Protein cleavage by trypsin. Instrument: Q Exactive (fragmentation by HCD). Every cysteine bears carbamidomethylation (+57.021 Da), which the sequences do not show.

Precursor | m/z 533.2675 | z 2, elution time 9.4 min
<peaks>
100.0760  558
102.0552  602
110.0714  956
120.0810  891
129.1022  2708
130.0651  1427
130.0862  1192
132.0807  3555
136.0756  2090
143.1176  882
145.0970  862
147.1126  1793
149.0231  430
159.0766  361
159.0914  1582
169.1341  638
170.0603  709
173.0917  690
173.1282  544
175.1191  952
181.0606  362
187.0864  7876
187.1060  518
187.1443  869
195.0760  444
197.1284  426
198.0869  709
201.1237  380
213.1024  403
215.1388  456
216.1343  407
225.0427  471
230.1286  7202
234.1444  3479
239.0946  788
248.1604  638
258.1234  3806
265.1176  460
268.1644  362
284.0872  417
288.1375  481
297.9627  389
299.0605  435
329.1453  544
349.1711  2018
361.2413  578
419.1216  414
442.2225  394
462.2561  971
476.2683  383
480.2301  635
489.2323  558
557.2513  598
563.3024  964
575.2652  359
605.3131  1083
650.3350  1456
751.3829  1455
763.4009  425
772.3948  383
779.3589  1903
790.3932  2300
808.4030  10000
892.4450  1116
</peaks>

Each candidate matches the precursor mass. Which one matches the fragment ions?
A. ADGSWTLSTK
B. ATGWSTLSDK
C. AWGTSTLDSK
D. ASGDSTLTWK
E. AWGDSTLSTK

(C)
Matched b and y ion counts: 2 for A, 6 for B, 9 for C, 2 for D and 5 for E.

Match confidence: 90%
Fragment ions:
- 808.4030: y8
- 230.1286: a2
- 258.1234: b2
- 234.1444: y2
- 129.1022: y1-H2O
- 790.3932: y8-H2O
- 349.1711: y3
- 147.1126: y1
- 159.0914: immonium W
- 650.3350: y6
- 751.3829: y7
- 130.0862: y1-NH3
- 462.2561: y4
- 563.3024: y5
- 187.1443: int TL-CO
- 489.2323: y9-NH3++
- 215.1388: int TL
- 197.1284: int TL-H2O
- 216.1343: y2-H2O
- 159.0766: int GT